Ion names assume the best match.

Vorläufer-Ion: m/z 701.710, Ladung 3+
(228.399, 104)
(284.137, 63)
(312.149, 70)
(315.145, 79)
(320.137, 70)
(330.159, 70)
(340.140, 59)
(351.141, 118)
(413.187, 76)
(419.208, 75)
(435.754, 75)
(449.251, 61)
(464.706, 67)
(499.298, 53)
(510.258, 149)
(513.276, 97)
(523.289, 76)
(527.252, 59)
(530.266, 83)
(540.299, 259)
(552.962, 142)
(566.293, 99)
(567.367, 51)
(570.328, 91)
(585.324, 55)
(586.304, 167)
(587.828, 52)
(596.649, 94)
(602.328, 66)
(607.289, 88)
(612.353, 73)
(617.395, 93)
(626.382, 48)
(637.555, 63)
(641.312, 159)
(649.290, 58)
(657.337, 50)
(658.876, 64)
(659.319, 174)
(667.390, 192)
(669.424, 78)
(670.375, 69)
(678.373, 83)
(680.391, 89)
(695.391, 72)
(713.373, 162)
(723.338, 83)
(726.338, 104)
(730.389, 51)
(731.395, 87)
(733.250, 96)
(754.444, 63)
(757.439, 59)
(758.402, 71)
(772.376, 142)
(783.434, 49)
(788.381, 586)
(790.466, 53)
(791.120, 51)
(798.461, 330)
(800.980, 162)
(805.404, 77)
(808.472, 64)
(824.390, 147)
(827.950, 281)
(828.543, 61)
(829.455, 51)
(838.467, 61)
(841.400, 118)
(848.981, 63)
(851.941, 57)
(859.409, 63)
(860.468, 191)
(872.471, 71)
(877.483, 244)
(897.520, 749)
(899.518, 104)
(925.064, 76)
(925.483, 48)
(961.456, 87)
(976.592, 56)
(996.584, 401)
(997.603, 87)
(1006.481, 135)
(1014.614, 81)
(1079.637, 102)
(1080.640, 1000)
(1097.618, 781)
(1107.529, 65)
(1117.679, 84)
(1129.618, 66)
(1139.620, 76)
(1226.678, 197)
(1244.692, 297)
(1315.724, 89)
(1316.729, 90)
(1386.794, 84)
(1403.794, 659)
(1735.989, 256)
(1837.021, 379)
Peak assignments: 788.381 y(7); 859.409 y(8); 1006.481 y(9); 1107.529 y(10); 798.461 b(8); 897.520 b(9); 996.584 b(10); 1097.618 b(11); 1244.692 b(12); 1315.724 b(13); 827.950 b(16)^2; 877.483 b(17)^2; 841.400 y(8)-18; 1079.637 b(11)-18; 1226.678 b(12)-18; 1837.021 b(18)-18; 1316.729 b(13) 13C
ID: TGIIKPGMVVTFAPQNVTTE 90%
PTMs: none; Formula: C94H155N23O29S; Monoisotopic mass: 2102.1082 Da; Backbone bonds with an ion: 8 of 19; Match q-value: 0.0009; Organism: Caenorhabditis elegans; Order not fixed by the main ion series: T1-M8, P14-N16, T18-E20

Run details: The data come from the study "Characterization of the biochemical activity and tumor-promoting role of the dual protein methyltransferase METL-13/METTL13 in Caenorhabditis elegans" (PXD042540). The sample comes from Caenorhabditis elegans. Enzyme used for proteolysis: Glu-C.